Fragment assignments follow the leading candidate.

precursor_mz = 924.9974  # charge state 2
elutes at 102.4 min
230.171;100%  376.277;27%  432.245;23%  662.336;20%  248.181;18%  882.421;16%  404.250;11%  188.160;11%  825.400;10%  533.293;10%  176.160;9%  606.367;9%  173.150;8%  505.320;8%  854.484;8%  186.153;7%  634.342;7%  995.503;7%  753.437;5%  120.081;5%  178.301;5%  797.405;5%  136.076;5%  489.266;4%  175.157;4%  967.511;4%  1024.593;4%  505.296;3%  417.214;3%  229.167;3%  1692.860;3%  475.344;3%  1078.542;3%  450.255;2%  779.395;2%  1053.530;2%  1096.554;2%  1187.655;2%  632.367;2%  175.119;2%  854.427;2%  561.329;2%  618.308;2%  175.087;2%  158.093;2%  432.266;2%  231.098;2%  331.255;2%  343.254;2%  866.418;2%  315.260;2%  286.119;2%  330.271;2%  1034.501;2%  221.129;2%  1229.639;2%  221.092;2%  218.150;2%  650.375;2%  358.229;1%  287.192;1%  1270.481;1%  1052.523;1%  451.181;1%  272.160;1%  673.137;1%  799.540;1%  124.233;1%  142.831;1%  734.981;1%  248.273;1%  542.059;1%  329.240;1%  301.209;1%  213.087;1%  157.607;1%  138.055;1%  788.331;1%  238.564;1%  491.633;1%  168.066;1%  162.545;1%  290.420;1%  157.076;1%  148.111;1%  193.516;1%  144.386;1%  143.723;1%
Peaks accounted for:
376.28 → y1
505.32 → y2
606.37 → y3
753.44 → y4
854.48 → y5
1024.59 → y7
1187.66 → y8
432.25 → b1
533.29 → b2
662.34 → b3
825.40 → b4
882.42 → b5
995.50 → b6
1096.55 → b7
1078.54 → b7-H2O
404.25 → a1
505.30 → a2
634.34 → a3
797.41 → a4
854.43 → a5
967.51 → a6
213.09 → int(TE-H2O)
221.09 → int(YG)
231.10 → int(TE)
272.16 → int(GLT)
451.18 → int(TEYG)
120.08 → imm F
136.08 → imm Y
230.17 → whole tag
ID: [TMT6plex]-W[Oxidation]TEYGLTFTEK[TMT6plex]
Conf.: probable, 90%
Elemental formula: C81[13C]8H131N15[15N]2O25; Theoretical neutral mass: 1847.9711 Da; Mass error: +4.9 ppm; Share of listed intensity explained: 67%; Cleavages seen: 10 of 10; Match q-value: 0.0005; Species: Mus musculus

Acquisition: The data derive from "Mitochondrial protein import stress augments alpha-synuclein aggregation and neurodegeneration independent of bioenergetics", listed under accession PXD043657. Sample: Mus musculus. Experimental condition: material: spinal cord, Triton X-100 insoluble fraction; extract: 0.5% Triton X-100 insoluble fraction. Enzymatic digestion was performed using trypsin. What were the spectra measured on? Orbitrap Fusion Lumos.